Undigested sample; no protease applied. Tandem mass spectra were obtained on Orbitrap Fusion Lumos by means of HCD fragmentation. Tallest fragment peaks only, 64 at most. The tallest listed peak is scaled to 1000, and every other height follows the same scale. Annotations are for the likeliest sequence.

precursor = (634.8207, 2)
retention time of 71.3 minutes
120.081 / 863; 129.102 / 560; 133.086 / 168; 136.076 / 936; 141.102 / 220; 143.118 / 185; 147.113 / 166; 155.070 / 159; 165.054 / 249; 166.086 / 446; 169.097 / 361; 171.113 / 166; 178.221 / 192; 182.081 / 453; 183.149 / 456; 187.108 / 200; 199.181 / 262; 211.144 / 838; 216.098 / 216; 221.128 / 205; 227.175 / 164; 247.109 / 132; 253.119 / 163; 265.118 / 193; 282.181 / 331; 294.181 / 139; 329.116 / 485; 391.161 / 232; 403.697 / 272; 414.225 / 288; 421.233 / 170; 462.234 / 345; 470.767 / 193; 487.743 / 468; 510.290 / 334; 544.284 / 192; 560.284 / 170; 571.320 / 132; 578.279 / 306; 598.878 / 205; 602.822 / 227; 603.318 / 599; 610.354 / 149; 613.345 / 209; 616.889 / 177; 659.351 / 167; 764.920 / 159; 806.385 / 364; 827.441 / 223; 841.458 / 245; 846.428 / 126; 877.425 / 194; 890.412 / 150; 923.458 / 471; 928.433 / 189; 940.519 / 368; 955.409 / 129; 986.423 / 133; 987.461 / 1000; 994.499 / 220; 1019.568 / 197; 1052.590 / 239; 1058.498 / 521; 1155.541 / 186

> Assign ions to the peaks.
182.081 (y1), 329.116 (y2), 890.412 (y7), 987.461 (y8), 1058.498 (y9), 1155.541 (y10), 578.279 (y10++), 211.144 (b2), 282.181 (b3), 613.345 (b6), 841.458 (b8), 421.233 (b8++), 940.519 (b9), 470.767 (b9++), 544.284 (b10++), 265.118 (y2-CH4SO), 923.458 (y8-CH4SO), 994.499 (y9-CH4SO), 183.149 (a2), 602.822 (p-CH4SO++), 560.284 (int(PPHID)), 659.351 (int(PPHIDV)), 136.076 (immonium Y)

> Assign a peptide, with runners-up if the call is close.
LPAPPHIDVM[Oxidation]Y
How sure: almost certain

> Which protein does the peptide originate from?
Nuclear cap-binding protein subunit 1 (NCBP1, Q09161), residues 362 to 372.

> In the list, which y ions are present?
y1, y2, y7, y8, y9 and y10.

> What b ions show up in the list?
b2, b3, b6, b8, b9 and b10.

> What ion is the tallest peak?
The ion y8 accounts for m/z 987.461: the last 8 residues (PPHIDVMY), charge 1+.